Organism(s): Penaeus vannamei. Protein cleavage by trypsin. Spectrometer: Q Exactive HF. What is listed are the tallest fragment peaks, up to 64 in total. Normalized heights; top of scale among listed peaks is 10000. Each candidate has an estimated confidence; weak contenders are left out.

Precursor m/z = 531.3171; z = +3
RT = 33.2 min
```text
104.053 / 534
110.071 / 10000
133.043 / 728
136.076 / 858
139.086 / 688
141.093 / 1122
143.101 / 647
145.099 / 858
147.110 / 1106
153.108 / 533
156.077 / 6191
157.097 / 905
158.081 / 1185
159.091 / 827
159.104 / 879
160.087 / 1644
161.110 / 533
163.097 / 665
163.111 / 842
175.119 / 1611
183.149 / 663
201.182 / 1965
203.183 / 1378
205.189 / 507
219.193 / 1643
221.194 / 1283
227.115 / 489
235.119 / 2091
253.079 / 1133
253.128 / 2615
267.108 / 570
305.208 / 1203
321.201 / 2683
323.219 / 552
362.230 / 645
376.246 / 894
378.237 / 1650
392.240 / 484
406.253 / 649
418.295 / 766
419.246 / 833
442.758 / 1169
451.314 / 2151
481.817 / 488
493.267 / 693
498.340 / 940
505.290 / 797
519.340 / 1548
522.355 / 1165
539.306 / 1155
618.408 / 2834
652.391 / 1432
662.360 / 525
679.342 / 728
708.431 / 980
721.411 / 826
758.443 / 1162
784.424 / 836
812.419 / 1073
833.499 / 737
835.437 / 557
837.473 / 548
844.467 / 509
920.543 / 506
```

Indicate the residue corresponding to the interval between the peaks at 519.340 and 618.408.
A difference of 99.068 is observed; it matches valine (V), residue mass 99.068.

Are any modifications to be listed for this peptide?
Reportable modification: yes; an iTRAQ 8-plex tag on the N-terminus and an iTRAQ 8-plex tag on K8.

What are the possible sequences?
[iTRAQ8plex]-TLVHEWAK[iTRAQ8plex]
Conf.: 0.99

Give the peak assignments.
immonium H at 110.071, immonium W at 159.091, b4++ at 378.237, b5++ at 442.758, y1 at 451.314, b2 at 519.340, y2 at 522.355, b3 at 618.408, y3 at 708.431, y4 at 837.473

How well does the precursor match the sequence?
theoretical_mz=531.3187; error=-3.1 ppm.

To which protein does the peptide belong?
Epithelial chloride channel protein-like (C7M84_011459, A0A423T1B5), residues 173 to 180; number of other genes with the same peptide: 2.